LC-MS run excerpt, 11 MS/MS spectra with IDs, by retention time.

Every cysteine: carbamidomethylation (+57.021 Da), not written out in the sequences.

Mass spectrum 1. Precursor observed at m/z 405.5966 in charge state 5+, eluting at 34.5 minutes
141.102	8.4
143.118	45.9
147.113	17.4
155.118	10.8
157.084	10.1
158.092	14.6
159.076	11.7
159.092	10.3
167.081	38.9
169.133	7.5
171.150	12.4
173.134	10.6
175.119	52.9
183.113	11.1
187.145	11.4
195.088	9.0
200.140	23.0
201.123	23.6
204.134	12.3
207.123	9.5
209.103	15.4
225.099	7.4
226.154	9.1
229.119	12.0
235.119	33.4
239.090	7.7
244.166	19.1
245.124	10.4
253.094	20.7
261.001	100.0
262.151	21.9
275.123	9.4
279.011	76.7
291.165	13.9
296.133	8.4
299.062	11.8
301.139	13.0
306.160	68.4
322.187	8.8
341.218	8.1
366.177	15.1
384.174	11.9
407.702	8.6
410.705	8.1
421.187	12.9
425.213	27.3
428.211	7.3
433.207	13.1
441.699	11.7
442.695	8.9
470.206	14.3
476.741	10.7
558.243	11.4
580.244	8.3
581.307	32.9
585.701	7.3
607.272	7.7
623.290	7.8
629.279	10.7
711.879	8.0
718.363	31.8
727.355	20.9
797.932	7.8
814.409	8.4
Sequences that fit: {"QMLDHFQATPHHGVYSR": "90%"}
Theoretical neutral mass: 2022.9483 Da
Mass error: -0.8 ppm
Neutral mass: 2022.947 Da
Matched peaks: 158.092: y1-NH3, 175.119: y1, 245.124: y2-NH3, 262.151: y2, 366.177: internal LDH, 425.213: y3, 428.211: y7^2, 441.699: b7-H2O^2, 470.206: b4-H2O, 476.741: y8^2, 581.307: y5, 607.272: b5-H2O, 718.363: y6

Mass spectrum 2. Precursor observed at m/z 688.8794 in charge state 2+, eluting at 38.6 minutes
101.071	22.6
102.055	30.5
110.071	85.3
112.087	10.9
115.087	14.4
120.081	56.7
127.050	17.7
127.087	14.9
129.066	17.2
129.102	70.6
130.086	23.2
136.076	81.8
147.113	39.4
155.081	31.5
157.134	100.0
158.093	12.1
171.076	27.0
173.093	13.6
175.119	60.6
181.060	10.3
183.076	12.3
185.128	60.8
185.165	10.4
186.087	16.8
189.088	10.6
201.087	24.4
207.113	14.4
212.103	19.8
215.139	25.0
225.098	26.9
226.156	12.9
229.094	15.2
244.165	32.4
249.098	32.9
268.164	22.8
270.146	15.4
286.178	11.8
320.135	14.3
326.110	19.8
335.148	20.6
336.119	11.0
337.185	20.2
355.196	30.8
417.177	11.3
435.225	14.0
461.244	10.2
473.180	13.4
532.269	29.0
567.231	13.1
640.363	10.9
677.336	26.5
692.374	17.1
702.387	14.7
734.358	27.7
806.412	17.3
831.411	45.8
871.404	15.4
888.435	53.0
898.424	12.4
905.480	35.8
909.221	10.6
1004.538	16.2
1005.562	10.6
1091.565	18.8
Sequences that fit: {"ALTSVVNYREPK": "99%"}
Theoretical neutral mass: 1375.7460 Da
Mass error: -1.2 ppm
Neutral mass: 1375.744 Da
Matched peaks: 102.055: imm. E, 112.087: imm. R-NH3, 129.102: y1-H2O, 130.086: y1-NH3, 136.076: imm. Y, 147.113: y1, 157.134: a2, 185.128: b2, 226.156: y2-H2O, 244.165: y2, 268.164: b3-H2O, 286.178: b3, 355.196: b4-H2O, 692.374: y5, 806.412: y6, 831.411: b8-NH3, 905.480: y7, 1004.538: b9, 1091.565: y9

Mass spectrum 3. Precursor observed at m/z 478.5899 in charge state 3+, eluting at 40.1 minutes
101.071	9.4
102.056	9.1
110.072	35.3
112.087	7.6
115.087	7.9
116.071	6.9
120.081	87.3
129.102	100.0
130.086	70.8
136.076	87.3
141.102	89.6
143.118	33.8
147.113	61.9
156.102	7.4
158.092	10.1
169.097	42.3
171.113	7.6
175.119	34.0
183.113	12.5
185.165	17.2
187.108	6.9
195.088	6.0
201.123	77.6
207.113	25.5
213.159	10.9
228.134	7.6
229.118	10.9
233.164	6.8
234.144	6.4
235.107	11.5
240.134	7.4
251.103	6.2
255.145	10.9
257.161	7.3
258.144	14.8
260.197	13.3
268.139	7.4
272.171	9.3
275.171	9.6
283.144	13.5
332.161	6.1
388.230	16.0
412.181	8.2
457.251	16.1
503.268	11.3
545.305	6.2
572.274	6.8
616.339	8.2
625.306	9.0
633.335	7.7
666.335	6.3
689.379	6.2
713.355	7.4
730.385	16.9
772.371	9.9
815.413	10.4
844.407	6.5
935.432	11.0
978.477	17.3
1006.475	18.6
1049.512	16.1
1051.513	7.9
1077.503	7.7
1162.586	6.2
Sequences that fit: {"RRQYVDSDGPLK": "90%"}
Theoretical neutral mass: 1432.7423 Da
Mass error: +3.9 ppm
Neutral mass: 1432.748 Da
Matched peaks: 101.071: imm. Q, 112.087: imm. R-NH3, 129.102: y1-H2O, 130.086: y1-NH3, 136.076: imm. Y, 147.113: y1, 260.197: y2, 616.339: y6, 713.355: y7-H2O, 1049.512: a9, 1077.503: b9

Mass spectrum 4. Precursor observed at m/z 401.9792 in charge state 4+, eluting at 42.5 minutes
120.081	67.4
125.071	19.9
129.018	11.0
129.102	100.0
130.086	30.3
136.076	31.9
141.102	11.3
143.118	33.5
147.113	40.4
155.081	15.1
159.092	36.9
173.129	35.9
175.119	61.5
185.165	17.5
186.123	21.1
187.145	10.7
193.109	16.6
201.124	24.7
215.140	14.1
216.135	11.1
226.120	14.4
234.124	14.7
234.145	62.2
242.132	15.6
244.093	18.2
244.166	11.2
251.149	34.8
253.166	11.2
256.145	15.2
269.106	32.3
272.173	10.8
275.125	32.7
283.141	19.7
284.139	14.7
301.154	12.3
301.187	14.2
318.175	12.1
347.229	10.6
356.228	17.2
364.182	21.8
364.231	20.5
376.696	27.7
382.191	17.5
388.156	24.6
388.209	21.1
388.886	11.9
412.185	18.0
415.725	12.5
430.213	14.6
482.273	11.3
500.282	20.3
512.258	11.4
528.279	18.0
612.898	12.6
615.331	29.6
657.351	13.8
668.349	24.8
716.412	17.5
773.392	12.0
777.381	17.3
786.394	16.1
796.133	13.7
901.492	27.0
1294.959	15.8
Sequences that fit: {"GKDQVVILHHMLSK": "99%"}
Theoretical neutral mass: 1603.8868 Da
Mass error: +0.5 ppm
Neutral mass: 1603.888 Da
Matched peaks: 129.102: y1-H2O, 130.086: y1-NH3, 147.113: y1, 186.123: b2, 216.135: y2-H2O, 234.145: y2, 283.141: b3-H2O, 301.154: b3, 347.229: y3, 376.696: y6^2, 382.191: internal HML, 388.209: internal LHH, 412.185: b4-NH3, 500.282: a5, 528.279: b5, 615.331: y5

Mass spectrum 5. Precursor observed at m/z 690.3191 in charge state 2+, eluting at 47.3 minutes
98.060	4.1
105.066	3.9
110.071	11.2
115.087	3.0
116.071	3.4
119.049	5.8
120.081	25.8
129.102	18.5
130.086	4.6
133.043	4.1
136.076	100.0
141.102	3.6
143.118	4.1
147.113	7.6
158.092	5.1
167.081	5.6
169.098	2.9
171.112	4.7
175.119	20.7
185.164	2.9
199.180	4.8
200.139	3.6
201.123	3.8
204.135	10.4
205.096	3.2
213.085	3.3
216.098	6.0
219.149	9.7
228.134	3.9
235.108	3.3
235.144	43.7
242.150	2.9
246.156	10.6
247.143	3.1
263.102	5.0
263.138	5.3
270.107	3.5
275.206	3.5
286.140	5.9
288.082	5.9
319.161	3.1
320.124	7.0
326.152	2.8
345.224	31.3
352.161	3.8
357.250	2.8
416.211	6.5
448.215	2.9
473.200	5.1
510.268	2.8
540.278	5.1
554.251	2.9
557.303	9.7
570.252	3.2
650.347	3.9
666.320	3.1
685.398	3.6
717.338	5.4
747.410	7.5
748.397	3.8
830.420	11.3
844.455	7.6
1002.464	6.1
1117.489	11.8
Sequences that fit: {"YVDGDLCPDGIR": "99%"}
Theoretical neutral mass: 1378.6187 Da
Mass error: +3.6 ppm
Neutral mass: 1378.624 Da
Matched peaks: 133.043: imm. C(cam), 136.076: imm. Y, 143.118: internal GI-CO, 158.092: y1-NH3, 171.112: internal GI, 175.119: y1, 213.085: internal PD, 235.144: a2, 263.138: b2, 270.107: internal PDG, 286.140: internal GDL, 288.082: internal DGD, 345.224: y3, 540.278: y5-NH3, 557.303: y5, 717.338: y6, 830.420: y7, 1002.464: y9, 1117.489: y10

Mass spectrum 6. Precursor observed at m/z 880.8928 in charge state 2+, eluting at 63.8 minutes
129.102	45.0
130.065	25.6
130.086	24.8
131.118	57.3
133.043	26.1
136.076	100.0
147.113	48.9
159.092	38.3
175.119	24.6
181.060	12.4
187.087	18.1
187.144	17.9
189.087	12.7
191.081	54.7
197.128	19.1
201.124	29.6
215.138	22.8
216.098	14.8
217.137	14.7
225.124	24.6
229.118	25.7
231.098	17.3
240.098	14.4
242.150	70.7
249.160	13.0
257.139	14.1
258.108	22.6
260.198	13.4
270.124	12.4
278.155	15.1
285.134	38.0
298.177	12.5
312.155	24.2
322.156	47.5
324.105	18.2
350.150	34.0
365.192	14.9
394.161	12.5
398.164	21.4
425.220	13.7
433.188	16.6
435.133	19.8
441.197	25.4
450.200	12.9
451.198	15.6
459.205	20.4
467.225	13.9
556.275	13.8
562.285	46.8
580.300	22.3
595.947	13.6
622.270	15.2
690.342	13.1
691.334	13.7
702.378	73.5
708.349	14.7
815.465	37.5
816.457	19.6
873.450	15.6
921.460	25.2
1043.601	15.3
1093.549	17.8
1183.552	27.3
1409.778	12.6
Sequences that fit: {"IQEYCYDNIHFMK": "90%"}
Theoretical neutral mass: 1759.7698 Da
Mass error: +0.7 ppm
Neutral mass: 1759.771 Da
Matched peaks: 129.102: y1-H2O, 130.086: y1-NH3, 133.043: imm. C(cam), 136.076: imm. Y, 147.113: y1, 225.124: b2-NH3, 242.150: b2, 278.155: y2, 365.192: internal NIH, 425.220: y3, 562.285: y4

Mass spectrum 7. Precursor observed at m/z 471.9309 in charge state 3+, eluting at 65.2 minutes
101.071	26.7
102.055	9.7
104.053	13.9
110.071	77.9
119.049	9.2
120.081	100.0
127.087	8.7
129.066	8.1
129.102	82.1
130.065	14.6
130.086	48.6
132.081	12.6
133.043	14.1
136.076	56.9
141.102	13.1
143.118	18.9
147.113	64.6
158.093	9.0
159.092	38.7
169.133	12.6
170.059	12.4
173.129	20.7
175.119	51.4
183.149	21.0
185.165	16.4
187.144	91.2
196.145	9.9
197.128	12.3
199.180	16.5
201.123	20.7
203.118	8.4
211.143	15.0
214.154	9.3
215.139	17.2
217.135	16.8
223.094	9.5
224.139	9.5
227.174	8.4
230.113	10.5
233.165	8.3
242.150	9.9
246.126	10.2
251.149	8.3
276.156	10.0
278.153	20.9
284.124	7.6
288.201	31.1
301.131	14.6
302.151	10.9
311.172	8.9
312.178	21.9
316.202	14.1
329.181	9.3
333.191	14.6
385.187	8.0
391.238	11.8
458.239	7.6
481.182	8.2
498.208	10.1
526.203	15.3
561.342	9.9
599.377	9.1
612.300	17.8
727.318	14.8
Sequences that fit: {"KAEPADLQGMLLK": "90%"}
Theoretical neutral mass: 1412.7697 Da
Mass error: +0.8 ppm
Neutral mass: 1412.771 Da
Matched peaks: 101.071: imm. Q, 102.055: imm. E, 104.053: imm. M, 129.102: y1-H2O, 130.086: y1-NH3, 147.113: y1, 187.144: y3^2, 311.172: b3-H2O, 329.181: b3, 561.342: y5, 612.300: b6

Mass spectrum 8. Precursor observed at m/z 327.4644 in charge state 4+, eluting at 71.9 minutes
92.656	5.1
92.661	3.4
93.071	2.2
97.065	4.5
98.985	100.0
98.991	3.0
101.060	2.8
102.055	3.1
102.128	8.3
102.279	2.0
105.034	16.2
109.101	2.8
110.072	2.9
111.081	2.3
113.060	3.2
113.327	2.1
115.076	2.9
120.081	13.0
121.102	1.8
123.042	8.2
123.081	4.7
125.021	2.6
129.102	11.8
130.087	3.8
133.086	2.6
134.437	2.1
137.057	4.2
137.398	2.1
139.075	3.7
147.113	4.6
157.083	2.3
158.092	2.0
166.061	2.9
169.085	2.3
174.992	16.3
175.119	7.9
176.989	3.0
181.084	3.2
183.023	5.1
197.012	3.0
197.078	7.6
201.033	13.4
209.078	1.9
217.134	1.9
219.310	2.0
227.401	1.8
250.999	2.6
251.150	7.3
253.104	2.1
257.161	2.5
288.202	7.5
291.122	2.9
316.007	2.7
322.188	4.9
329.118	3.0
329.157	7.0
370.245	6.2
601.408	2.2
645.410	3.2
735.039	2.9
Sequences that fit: {"LHAVLKPFLLR": "90%"}
Theoretical neutral mass: 1305.8285 Da
Mass error: -0.0 ppm
Neutral mass: 1305.828 Da
Matched peaks: 110.072: imm. H, 120.081: imm. F, 158.092: y1-NH3, 175.119: y1, 251.150: b2, 288.202: y2, 322.188: b3, 645.410: y5

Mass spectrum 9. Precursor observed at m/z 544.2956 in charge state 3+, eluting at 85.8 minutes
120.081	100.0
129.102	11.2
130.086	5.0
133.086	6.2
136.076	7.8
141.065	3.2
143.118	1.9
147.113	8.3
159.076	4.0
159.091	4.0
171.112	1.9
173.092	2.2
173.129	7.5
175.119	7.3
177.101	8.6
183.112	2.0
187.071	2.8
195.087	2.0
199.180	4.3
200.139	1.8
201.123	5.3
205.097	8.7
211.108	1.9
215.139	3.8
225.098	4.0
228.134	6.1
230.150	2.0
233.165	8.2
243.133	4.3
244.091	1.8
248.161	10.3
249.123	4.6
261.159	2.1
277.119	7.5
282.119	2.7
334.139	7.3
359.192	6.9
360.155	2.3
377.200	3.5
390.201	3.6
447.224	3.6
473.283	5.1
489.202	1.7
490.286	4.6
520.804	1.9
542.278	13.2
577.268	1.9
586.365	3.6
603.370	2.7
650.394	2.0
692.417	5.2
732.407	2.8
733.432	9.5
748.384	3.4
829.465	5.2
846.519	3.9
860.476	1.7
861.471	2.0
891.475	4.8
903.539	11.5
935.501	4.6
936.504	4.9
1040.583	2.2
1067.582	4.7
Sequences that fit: {"LFNESHGIFLGLQR": "99%"}
Theoretical neutral mass: 1629.8627 Da
Mass error: +1.4 ppm
Neutral mass: 1629.865 Da
Matched peaks: 120.081: imm. F, 175.119: y1, 233.165: a2, 261.159: b2, 282.119: internal SHG, 473.283: y4, 520.804: y9^2, 586.365: y5, 733.432: y6, 846.519: y7, 903.539: y8, 1040.583: y9

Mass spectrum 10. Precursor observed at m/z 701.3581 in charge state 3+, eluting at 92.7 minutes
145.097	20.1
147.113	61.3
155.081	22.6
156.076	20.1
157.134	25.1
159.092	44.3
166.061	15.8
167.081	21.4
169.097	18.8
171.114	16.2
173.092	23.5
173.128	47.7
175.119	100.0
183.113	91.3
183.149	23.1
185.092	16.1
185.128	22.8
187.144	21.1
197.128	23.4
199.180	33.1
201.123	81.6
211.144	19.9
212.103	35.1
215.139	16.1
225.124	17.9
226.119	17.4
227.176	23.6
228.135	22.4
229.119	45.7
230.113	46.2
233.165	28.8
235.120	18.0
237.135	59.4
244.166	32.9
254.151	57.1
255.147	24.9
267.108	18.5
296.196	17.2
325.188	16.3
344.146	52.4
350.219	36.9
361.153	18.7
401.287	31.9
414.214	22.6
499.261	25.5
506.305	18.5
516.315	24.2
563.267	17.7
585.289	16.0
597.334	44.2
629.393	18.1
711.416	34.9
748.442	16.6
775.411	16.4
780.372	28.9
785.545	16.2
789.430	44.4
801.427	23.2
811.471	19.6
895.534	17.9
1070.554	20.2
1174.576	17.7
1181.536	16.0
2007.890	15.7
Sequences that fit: {"VTALTQMESACVTIHEALK": "90%"}
Theoretical neutral mass: 2101.0548 Da
Mass error: -1.1 ppm
Neutral mass: 2101.052 Da
Matched peaks: 147.113: y1, 173.128: a2, 183.113: b2-H2O, 201.123: b2, 244.166: a3, 254.151: b3-H2O, 361.153: internal TQM, 597.334: y5, 811.471: y7, 1070.554: y9

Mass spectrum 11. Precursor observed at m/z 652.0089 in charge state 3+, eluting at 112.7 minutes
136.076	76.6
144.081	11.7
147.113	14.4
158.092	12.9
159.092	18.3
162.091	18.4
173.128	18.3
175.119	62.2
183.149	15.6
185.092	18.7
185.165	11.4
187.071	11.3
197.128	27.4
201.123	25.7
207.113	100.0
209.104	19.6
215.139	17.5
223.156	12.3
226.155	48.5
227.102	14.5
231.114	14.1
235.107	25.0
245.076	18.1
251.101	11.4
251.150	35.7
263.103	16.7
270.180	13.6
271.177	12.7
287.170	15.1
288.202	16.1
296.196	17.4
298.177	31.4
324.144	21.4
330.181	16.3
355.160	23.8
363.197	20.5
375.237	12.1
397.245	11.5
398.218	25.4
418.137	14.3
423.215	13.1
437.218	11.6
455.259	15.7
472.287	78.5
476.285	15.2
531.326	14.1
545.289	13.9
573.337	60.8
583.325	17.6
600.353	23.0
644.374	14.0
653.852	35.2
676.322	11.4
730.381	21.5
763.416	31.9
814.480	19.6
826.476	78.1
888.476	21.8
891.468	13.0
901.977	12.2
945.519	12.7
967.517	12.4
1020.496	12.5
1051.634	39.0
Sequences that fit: {"LTVFTVLCEQYQPSLR": "99%"}
Theoretical neutral mass: 1953.0030 Da
Mass error: +1.0 ppm
Neutral mass: 1953.005 Da
Matched peaks: 136.076: imm. Y, 158.092: y1-NH3, 175.119: y1, 197.128: b2-H2O, 215.139: b2, 271.177: y2-NH3, 288.202: y2, 296.196: b3-H2O, 298.177: internal PSL, 375.237: y3, 418.137: internal CEQ, 455.259: y4-NH3, 472.287: y4, 583.325: y5-NH3, 763.416: y6, 891.468: y7

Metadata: The biological source of the sample is Homo sapiens. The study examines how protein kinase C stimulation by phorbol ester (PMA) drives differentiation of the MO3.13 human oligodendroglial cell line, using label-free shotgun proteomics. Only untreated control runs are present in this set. The proteins underwent trypsin digestion. MS2 spectra: HCD, acquired on Q Exactive.